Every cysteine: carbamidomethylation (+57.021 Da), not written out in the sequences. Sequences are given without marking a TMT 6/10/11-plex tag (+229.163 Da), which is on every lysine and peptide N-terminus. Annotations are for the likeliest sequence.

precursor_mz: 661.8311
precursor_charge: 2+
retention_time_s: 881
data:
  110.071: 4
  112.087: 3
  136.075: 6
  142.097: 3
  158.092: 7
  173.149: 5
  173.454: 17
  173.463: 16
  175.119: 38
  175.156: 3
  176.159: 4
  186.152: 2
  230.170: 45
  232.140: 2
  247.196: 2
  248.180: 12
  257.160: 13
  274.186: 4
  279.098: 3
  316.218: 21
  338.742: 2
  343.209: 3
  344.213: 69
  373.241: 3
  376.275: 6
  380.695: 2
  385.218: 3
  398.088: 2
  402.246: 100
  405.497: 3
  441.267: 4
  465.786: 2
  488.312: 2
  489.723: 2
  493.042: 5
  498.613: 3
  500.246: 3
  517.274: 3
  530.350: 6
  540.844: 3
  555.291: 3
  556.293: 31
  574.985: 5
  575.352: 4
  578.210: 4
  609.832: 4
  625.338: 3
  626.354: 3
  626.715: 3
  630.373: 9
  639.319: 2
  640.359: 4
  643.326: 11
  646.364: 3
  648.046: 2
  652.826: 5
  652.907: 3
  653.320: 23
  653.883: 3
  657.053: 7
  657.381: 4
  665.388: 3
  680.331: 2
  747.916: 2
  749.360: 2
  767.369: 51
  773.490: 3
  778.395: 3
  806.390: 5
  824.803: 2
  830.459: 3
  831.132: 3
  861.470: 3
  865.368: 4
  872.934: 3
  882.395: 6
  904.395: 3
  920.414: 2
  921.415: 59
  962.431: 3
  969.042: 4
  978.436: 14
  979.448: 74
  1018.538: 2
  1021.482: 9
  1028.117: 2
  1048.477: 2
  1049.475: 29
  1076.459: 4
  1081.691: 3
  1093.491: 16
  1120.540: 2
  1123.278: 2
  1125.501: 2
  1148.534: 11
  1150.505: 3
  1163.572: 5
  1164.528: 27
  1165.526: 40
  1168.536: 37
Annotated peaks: 175.119 = y1, 274.186 = y2, 402.246 = y4, 517.274 = y5, 680.331 = y6, 767.369 = y7, 882.395 = y8, 979.448 = y9, 344.213 = b1, 441.267 = b2, 556.293 = b3, 643.326 = b4, 806.390 = b5, 921.415 = b6, 978.436 = b7, 1049.475 = b8, 1148.534 = b9, 158.092 = y1-NH3, 257.160 = y2-NH3, 385.218 = y4-NH3, 500.246 = y5-NH3, 749.360 = y7-H2O, 865.368 = y8-NH3, 904.395 = b6-NH3, 316.218 = a1, 778.395 = a5, 1021.482 = a8, 1120.540 = a9, 652.826 = p-H2O++, 653.320 = p-NH3++, 279.098 = YN[Deamidated] internal, 578.210 = PDSYN[Deamidated] internal, 112.087 = immonium R-NH3, 136.075 = immonium Y, 230.170 = cleaved tag
Suggested sequence: NPDSYN[Deamidated]GAVR (confident)
Modifications: deamidation on N6; Chemical formula: C53[13C]4H88N15[15N]O20; Theoretical neutral mass: 1321.6465 Da; Precursor error: +0.8 ppm; Share of listed intensity explained: 65%; Bonds covered: 9 of 9; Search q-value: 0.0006; Order not fixed by the main ion series: none

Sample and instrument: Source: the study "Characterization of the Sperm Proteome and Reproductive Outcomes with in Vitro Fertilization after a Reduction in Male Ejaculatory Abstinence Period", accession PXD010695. The material is from Homo sapiens. The sample: material: sperm from semen; clinical group: normal. Proteolysis was carried out with trypsin. Instrument and fragmentation method: Orbitrap Fusion, HCD.